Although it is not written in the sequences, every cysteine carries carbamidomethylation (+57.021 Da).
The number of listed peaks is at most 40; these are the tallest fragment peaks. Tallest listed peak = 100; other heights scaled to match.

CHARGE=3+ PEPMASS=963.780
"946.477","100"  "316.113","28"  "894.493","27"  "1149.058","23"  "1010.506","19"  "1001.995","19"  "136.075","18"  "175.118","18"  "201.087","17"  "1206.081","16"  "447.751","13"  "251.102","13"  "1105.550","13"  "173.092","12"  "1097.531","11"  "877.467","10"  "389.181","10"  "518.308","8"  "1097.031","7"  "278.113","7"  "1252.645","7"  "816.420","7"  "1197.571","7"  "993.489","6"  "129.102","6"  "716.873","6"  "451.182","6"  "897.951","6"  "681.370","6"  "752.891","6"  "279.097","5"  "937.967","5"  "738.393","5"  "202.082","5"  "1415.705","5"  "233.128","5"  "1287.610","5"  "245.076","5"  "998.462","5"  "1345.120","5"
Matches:
#1 AEDYNSW[+3.9949]QPYQAYFLDGRYPFVR | 0.90
Mods: oxidation to kynurenine on W7
Backbone bonds with an ion: 14 of 22
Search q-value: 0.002
Ion assignments: 946.477 y(15)^2; 316.113 b(3); 894.493 y(7); 1149.058 y(18)^2; 1010.506 y(16)^2; 1001.995 y(16)-NH3^2; 136.075 immonium Y; 175.118 y(1); 201.087 b(2); 1206.081 y(19)^2; 447.751 y(7)^2; 251.102 int(DY-CO); 1105.550 y(17)^2; 173.092 a(2); 1097.531 y(17)-NH3^2 isotope; 877.467 y(7)-NH3; 389.181 int(QPY); 518.308 y(4); 1097.031 y(17)-NH3^2; 278.113 int(YN); 1252.645 y(10)-NH3; 816.420 y(13)^2; 1197.571 y(19)-NH3^2; 716.873 y(11)^2; 897.951 y(14)^2; 681.370 y(5); 279.097 int(DY); 937.967 y(15)-NH3^2; 202.082 int(NS); 1415.705 y(11)-NH3; 1287.610 y(20)^2; 245.076 int(ED); 1345.120 y(21)^2

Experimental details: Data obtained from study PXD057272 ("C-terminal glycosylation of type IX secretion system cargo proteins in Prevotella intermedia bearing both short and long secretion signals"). This one is from Prevotella intermedia ATCC 25611 = DSM 20706. Recorded for this sample: strain: ATCC 25611; medium: brain-heart infusion and tryptic soy broth with hemin, vitamin K and cysteine; time: 24 h growth. enzyme=trypsin. The mass spectrometer was Orbitrap Fusion Lumos.